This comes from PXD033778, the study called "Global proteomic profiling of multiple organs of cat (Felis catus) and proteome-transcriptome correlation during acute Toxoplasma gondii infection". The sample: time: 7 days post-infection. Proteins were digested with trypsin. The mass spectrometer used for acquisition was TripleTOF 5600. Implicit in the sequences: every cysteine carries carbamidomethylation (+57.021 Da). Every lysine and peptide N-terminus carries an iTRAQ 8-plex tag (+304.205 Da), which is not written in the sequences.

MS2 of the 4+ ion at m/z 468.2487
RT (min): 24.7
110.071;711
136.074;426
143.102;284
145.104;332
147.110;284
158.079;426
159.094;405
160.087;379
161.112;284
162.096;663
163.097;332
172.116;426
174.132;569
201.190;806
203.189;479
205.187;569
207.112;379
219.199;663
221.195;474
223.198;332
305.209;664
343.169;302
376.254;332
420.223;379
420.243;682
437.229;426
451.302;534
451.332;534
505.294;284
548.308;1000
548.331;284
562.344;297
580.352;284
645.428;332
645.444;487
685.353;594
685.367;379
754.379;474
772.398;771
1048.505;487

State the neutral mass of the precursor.
M = (m/z − 1.00728) × 4 = 1868.966 Da.

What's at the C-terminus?
K, lysine.

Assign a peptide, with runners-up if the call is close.
DQHSFELEEK
Chance of being right: 0.99

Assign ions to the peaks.
m/z 110.071: imm. H
m/z 420.243: b1
m/z 548.308: b2
m/z 562.344: y2-H2O
m/z 580.352: y2
m/z 685.353: b3
m/z 754.379: b4-H2O
m/z 772.398: b4
m/z 1048.505: b6

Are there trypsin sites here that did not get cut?
Zero.

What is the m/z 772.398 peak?
m/z 772.398, ion b4, the first 4 residues (DQHS), charge 1+.

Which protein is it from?
GB1/RHD3-type G domain-containing protein (ATL3, A0ABI8AGF4), residues 17 to 26.